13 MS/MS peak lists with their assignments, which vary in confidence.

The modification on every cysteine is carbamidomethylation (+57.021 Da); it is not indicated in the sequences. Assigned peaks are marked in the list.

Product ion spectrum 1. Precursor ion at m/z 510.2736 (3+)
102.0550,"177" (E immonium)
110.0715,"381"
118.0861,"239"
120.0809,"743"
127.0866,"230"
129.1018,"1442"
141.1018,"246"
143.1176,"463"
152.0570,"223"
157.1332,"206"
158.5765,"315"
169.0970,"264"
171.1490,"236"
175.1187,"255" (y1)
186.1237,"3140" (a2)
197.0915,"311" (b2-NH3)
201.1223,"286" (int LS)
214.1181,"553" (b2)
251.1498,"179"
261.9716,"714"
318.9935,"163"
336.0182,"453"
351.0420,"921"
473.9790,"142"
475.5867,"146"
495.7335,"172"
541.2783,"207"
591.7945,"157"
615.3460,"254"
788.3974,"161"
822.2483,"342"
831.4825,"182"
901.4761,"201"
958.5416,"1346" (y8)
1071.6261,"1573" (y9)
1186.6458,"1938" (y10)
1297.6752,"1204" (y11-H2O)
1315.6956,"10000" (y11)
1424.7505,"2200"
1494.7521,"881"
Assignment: NVEDLSEVALRQR (0.90)
Intensity explained: 63%
Backbone bonds with an ion: 5 of 12
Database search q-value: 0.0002
Species: Escherichia coli

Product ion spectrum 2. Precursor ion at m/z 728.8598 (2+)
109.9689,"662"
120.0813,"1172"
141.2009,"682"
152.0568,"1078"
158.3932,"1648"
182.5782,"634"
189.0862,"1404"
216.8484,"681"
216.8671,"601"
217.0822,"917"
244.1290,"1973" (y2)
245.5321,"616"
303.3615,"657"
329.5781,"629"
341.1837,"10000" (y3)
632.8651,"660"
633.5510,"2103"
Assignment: DGLM(+15.99)LTLQNNPPQ (0.60) or other (0.40)

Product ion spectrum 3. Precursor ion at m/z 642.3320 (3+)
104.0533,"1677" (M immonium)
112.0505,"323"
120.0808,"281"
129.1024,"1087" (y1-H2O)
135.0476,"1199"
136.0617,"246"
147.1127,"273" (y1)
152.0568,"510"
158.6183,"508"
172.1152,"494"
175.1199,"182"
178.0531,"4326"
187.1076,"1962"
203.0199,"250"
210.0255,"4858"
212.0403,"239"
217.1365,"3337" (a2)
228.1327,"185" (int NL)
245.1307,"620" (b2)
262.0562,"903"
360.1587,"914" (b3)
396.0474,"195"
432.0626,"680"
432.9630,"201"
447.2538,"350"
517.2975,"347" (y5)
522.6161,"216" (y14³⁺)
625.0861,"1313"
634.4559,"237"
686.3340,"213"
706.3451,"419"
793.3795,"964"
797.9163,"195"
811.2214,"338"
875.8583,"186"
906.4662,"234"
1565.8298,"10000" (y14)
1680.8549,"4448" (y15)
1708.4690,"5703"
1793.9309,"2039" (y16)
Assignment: MLDPNLLRNEPDAVAEK (0.90)
Intensity explained: 48%
Backbone bonds with an ion: 5 of 16
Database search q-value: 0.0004
Species: Escherichia coli

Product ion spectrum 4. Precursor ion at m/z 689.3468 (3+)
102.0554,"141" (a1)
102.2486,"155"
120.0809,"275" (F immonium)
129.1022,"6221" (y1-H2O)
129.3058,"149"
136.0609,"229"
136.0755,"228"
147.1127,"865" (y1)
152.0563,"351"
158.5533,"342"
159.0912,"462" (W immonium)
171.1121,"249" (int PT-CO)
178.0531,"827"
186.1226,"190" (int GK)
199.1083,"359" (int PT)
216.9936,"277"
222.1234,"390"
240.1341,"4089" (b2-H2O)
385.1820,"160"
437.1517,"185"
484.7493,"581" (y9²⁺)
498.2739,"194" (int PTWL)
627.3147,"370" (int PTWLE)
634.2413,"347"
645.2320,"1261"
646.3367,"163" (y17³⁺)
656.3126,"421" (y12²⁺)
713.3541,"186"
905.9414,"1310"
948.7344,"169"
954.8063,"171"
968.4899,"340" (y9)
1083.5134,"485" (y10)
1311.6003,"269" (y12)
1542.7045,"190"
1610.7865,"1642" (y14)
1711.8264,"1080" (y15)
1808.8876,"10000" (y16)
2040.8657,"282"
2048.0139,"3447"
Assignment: EKPTWLEVDAGKMEGTFK (0.90)
Intensity explained: 73%
Backbone bonds with an ion: 8 of 17
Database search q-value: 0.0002
Species: Escherichia coli

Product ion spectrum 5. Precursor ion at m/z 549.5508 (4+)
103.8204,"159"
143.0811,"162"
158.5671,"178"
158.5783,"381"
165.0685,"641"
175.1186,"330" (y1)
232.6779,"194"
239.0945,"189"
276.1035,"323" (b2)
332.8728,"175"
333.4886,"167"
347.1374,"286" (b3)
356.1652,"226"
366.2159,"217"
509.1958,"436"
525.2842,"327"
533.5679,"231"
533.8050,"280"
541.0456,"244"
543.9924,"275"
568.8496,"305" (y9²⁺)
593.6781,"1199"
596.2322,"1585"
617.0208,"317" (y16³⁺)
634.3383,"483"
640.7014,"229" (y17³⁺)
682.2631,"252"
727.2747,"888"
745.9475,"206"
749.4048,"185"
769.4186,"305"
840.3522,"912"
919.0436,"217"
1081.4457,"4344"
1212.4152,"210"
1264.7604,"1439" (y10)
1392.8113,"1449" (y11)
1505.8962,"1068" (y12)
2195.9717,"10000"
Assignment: M(+15.99)QAASGQLQQSHLLKQVRR (0.90)
Intensity explained: 19%
Backbone bonds with an ion: 7 of 18
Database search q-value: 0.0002
Species: Escherichia coli

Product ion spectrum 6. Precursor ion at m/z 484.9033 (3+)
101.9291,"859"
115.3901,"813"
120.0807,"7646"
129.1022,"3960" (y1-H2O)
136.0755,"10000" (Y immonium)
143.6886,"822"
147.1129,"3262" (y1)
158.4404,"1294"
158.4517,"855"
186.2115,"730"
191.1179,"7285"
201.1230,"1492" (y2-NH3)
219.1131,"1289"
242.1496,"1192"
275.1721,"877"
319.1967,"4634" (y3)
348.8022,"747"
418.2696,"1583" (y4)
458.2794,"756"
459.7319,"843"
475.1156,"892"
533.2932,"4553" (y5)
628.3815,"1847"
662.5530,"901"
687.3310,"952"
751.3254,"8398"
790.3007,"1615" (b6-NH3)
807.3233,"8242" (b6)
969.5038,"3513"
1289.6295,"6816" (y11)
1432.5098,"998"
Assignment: YNREEDIDVTAK (0.99)
Intensity explained: 51%
Backbone bonds with an ion: 6 of 11
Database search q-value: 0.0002
Species: Escherichia coli

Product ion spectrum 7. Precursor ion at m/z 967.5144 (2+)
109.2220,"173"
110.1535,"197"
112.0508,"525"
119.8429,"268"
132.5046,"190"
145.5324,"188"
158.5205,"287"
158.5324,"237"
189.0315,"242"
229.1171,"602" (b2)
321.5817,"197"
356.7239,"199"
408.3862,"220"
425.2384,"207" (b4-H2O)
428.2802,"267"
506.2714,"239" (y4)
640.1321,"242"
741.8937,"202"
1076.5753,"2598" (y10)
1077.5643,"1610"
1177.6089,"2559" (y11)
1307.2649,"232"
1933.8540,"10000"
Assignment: EVLTTNVTPTTGLTPYAR (0.60) or other (0.40)

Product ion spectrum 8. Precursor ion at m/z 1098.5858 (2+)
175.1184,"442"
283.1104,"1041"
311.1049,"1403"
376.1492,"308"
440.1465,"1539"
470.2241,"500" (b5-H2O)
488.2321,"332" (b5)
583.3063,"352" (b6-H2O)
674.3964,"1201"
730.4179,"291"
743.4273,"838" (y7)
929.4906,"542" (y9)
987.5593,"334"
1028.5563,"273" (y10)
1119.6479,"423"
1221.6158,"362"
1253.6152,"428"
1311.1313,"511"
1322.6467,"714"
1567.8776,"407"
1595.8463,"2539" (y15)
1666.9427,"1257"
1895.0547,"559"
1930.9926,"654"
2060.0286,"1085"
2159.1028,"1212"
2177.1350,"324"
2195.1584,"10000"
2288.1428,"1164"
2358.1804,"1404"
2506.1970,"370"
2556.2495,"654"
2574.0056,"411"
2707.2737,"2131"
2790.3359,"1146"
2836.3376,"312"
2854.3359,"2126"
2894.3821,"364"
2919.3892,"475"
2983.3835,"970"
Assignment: IADTSLPLDELVADPVTAVEK (0.90)
Intensity explained: 13%
Backbone bonds with an ion: 5 of 20
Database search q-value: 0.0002
Species: Escherichia coli

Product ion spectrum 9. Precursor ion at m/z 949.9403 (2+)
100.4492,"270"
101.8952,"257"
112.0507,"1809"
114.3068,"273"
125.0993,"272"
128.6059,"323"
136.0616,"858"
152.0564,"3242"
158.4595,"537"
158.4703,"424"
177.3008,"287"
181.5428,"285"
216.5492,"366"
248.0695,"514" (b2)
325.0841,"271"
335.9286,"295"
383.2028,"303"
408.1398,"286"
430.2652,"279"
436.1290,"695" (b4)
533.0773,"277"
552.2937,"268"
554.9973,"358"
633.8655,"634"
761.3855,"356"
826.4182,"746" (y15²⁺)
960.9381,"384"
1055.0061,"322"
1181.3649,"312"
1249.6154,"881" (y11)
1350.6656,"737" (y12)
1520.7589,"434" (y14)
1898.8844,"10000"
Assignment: SCMGLTGCGTIDELRTK (0.90)
Intensity explained: 15%
Backbone bonds with an ion: 5 of 16
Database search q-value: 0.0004
Species: Escherichia coli

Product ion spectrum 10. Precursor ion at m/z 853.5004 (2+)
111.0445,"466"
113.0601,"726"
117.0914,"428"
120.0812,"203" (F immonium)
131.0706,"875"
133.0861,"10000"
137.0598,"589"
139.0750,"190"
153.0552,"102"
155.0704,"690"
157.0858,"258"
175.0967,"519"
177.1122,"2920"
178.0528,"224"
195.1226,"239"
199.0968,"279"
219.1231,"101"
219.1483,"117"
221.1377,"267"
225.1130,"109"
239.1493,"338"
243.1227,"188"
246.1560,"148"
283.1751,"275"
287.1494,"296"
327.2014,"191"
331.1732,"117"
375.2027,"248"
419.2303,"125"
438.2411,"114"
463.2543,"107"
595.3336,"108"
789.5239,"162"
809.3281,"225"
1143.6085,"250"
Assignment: KLERFGKPFMALIR (0.60) or other (0.40)

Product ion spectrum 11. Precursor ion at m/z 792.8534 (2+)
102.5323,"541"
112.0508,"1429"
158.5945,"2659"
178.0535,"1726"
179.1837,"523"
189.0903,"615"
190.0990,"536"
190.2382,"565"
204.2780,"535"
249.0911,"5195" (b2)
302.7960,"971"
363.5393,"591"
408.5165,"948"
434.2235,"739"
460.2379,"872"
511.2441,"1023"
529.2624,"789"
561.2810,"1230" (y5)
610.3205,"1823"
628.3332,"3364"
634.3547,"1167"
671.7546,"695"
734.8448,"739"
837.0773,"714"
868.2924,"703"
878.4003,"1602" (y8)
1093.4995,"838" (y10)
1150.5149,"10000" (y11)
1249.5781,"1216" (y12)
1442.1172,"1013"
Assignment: M(+15.99)TSVGSQDTTGPMTR (0.90)
Intensity explained: 44%
Backbone bonds with an ion: 6 of 14
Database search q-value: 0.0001
Species: Escherichia coli

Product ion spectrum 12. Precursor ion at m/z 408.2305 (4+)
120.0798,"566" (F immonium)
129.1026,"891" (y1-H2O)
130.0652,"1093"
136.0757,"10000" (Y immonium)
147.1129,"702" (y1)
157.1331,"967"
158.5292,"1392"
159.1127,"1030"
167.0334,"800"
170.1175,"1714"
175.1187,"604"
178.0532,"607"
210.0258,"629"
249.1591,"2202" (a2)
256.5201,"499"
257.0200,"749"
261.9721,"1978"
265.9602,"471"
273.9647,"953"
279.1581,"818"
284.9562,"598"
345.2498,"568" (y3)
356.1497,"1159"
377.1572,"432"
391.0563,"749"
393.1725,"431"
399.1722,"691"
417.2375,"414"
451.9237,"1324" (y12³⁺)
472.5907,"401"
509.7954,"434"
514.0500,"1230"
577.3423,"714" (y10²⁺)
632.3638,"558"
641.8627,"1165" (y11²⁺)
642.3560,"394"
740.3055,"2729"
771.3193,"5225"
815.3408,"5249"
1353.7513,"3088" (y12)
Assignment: YLAEEHFKAPVVVK (0.90)
Intensity explained: 38%
Backbone bonds with an ion: 5 of 13
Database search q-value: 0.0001
Species: Escherichia coli

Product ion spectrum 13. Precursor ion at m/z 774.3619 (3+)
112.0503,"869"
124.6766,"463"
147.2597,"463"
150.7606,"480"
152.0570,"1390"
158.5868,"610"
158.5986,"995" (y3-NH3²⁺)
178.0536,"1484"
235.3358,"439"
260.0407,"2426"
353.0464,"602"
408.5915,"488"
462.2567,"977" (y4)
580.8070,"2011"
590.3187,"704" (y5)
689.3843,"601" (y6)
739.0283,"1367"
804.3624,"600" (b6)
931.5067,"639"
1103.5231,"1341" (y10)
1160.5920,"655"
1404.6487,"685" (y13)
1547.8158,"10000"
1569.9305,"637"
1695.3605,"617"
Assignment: M(+15.99)KNIDWLDGEGNDQVQESVK (0.90)
Intensity explained: 19%
Backbone bonds with an ion: 6 of 19
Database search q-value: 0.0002
Species: Escherichia coli

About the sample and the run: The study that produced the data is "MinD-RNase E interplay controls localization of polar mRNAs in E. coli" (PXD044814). The biological source of the sample is Escherichia coli. Enzyme: trypsin. Data were collected on Q Exactive Plus. Fragment peaks have been charge-reduced to 1+ wherever their charge could be determined.